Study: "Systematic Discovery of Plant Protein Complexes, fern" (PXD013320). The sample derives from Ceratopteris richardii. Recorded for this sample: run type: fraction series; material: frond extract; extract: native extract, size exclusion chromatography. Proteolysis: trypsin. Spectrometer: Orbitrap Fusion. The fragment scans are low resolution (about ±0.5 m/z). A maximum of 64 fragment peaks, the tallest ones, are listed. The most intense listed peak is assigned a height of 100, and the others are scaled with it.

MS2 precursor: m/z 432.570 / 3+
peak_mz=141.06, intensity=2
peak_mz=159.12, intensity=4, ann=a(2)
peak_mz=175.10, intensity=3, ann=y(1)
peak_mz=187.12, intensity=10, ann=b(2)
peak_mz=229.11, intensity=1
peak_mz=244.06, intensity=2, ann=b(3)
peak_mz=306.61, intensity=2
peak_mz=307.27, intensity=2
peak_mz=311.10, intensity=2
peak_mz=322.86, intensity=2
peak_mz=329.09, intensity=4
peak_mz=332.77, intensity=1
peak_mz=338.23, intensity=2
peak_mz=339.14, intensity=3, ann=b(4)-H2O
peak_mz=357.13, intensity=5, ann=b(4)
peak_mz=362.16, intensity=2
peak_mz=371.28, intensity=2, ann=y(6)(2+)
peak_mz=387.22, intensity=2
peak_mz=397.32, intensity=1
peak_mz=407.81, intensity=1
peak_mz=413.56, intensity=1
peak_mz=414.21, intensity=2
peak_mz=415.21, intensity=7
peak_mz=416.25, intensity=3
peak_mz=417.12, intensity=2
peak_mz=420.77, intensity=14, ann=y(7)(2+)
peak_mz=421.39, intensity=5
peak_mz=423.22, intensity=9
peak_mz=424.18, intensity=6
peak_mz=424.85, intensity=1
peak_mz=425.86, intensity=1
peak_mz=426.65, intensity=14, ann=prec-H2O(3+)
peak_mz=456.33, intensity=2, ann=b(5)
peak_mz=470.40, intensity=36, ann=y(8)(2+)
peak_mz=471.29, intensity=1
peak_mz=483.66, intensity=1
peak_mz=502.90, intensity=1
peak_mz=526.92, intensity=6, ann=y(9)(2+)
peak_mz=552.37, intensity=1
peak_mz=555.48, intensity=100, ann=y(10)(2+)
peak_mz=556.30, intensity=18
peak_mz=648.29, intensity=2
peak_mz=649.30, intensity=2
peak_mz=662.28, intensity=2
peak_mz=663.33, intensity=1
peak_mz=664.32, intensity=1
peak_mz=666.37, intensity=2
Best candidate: GEGLVVEPKPDR
ID confidence: 0.99
Bond coverage: 6 of 11; Precursor neutral mass: 1294.688 Da; Order not fixed by the main ion series: G1-E2, E7-D11